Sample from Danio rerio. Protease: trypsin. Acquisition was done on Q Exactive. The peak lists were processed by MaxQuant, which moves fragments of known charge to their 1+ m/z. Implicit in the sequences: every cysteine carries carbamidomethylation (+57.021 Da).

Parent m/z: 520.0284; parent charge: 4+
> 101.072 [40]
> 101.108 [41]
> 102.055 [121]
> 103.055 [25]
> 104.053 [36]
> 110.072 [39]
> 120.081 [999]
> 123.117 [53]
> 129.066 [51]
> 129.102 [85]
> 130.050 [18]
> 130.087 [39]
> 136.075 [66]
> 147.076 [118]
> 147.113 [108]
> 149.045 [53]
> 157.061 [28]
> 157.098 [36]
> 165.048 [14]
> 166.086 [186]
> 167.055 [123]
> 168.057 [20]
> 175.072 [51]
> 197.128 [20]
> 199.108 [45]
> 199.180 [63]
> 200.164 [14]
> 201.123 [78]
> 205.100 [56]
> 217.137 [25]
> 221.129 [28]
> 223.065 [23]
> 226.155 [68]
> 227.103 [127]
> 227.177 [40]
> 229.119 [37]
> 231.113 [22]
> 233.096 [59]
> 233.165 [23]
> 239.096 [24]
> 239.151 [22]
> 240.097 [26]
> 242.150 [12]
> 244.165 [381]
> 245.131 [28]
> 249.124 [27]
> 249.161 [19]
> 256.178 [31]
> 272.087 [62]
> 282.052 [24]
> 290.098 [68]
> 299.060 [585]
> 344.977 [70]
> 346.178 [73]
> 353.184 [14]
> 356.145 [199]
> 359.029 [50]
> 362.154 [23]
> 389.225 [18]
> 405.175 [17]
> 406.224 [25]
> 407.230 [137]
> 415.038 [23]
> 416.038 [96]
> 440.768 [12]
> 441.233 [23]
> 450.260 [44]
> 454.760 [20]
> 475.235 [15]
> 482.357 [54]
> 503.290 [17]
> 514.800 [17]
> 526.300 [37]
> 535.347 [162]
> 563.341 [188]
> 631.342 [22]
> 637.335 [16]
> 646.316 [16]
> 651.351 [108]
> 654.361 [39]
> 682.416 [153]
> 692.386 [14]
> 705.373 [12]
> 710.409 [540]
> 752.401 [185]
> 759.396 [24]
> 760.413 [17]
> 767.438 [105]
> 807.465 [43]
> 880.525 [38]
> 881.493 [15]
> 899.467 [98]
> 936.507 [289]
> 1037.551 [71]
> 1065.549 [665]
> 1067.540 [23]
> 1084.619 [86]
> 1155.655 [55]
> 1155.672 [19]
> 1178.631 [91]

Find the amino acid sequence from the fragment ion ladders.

Converting the precursor at m/z 520.0284 (4+) to neutral mass gives 2076.084 Da.

y ions read from the C-terminal end; the starting point is water plus a proton (19.018):
y1 147.113: +128.095 = K
y2 244.165: +97.052 = P
y3 407.230: +163.065 = Y
y5 651.351: +244.121 = a gap, perhaps F + P, or L/I + M
y6 752.401: +101.050 = T
y7 899.467: +147.066 = F
From the last y ion to the intact peptide (MH+): 1177.62 = an unresolved gap

b series read N-terminus first; origin at a proton (1.007):
b2 256.178: +255.171 = a gap, perhaps R + V
b4 450.260: +194.082 = a gap, perhaps G + H
b5 563.341: +113.081 = L/I
b6 710.409: +147.068 = F
b7 807.465: +97.056 = P
b8 936.507: +129.042 = E
b9 1065.549: +129.042 = E
b10 1178.631: +113.082 = L/I

Reading, N- to C-terminus: {255.171}{194.082}LFPEELFT{244.121}YPK (unresolved stretches are given as masses). Mass does not tell L from I, so L stands for either.

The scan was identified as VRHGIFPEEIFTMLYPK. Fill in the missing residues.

255.171 Da is VR, whose residues add up to 255.170.
194.082 Da is HG, whose residues add up to 194.080.
244.121 Da is ML, whose residues add up to 244.125.
The whole peptide comes to 2076.087 Da, against 2076.084 measured.

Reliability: almost certain
Explained peaks: y1 = 147.113 | y2 = 244.165 | y3 = 407.230 | y5 = 651.351 | y6 = 752.401 | y7 = 899.467 | b2 = 256.178 | b4 = 450.260 | b5 = 563.341 | b6 = 710.409 | b7 = 807.465 | b8 = 936.507 | b9 = 1065.549 | b10 = 1178.631 | y1-H2O = 129.102 | y1-NH3 = 130.087 | y2-H2O = 226.155 | y4-NH3 = 503.290 | y7-H2O^2+ = 441.233 | b2-NH3 = 239.151 | b2-NH3^2+ = 120.081 | a5 = 535.347 | a6 = 682.416 | a9 = 1037.551 | PE-CO internal = 199.108 | TM-CO internal = 205.100 | ML-CO internal = 217.137 | FT-CO internal = 221.129 | PE internal = 227.103 | FT-H2O internal = 231.113 | TM internal = 233.096 | ML internal = 245.131 | FT internal = 249.124 | TML internal = 346.178 | PEE internal = 356.145 | immonium K = 101.108 | immonium E = 102.055 | immonium M = 104.053 | immonium H = 110.072 | immonium Y = 136.075